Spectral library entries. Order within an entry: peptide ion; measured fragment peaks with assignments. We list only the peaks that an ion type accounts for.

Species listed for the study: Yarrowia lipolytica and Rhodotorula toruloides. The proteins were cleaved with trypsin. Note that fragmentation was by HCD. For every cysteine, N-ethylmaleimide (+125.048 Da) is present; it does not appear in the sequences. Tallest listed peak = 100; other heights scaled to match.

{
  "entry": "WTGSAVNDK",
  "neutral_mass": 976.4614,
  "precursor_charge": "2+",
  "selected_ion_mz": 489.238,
  "ms2": {"129.101": [8, "y1-H2O+"], "147.112": [6, "y1+"], "159.091": [73, "Imm-W"], "260.138": [15, "a2+"], "262.138": [8, "y2+"], "288.133": [17, "b2+"], "359.157": [8, "y3-NH3+"], "376.181": [28, "y3+"], "475.249": [16, "y4+"], "480.729": [35, "parent-NH3++"], "546.287": [10, "y5+"], "633.320": [18, "y6+"], "672.330": [5, "y7-H2O+"], "690.340": [100, "y7+"], "773.375": [6, "y8-H2O+"], "791.388": [53, "y8+"]}
}
Estimated probability: 99%

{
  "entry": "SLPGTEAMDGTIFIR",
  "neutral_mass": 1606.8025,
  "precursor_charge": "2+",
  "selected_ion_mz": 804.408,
  "ms2": {"120.080": [3, "Imm-F"], "127.086": [2, "internal PG-CO"], "155.080": [2, "internal PG"], "173.127": [7, "a2+"], "175.117": [3, "y1+"], "201.122": [2, "b2+"], "256.128": [4, "internal PGT"], "385.169": [6, "internal PGTE"], "435.271": [3, "y3+"], "587.248": [3, "internal PGTEAM"], "695.346": [19, "y13-H2O++"], "704.351": [100, "y13++"], "706.426": [13, "y6+"], "821.449": [9, "y7+"], "952.493": [14, "y8+"], "1023.527": [16, "y9+"], "1152.580": [9, "y10+"], "1253.615": [5, "y11+"], "1310.643": [11, "y12+"], "1407.692": [13, "y13+"]}
}
Estimated probability: 99%

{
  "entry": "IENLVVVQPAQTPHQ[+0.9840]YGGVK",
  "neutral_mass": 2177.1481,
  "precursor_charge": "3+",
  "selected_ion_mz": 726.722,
  "ms2": {"147.112": [4, "y1+"], "171.149": [8, "internal VV-CO"], "199.143": [13, "internal VV"], "200.139": [7, "internal NL-CO"], "213.159": [6, "internal LV"], "215.137": [13, "a2+"], "228.133": [23, "internal NL"], "243.133": [17, "b2+"], "297.154": [7, "internal QPA"], "298.213": [5, "internal VVV"], "327.202": [23, "internal NLV"], "357.176": [41, "b3+"], "360.224": [5, "y4+"], "398.202": [4, "internal PAQT"], "426.271": [7, "internal NLVV"], "442.267": [13, "a4+"], "470.262": [12, "b4+"], "569.328": [12, "b5+"], "633.315": [7, "y12-H2O++"], "642.322": [81, "y12++"], "668.400": [7, "b6+"], "697.348": [35, "y13-H2O++"], "697.839": [49, "y13-NH3++"], "706.347": [11, "y13++"], "755.885": [18, "y14++"], "789.391": [5, "y7+"], "805.419": [36, "y15++"], "854.951": [30, "y16++"], "886.439": [28, "y8+"], "987.485": [16, "y9+"], "1115.545": [9, "y10+"], "1186.582": [11, "y11+"], "1283.635": [100, "y12+"], "1394.673": [6, "y13-NH3+"], "1411.691": [7, "y13+"]}
}
Estimated probability: 95%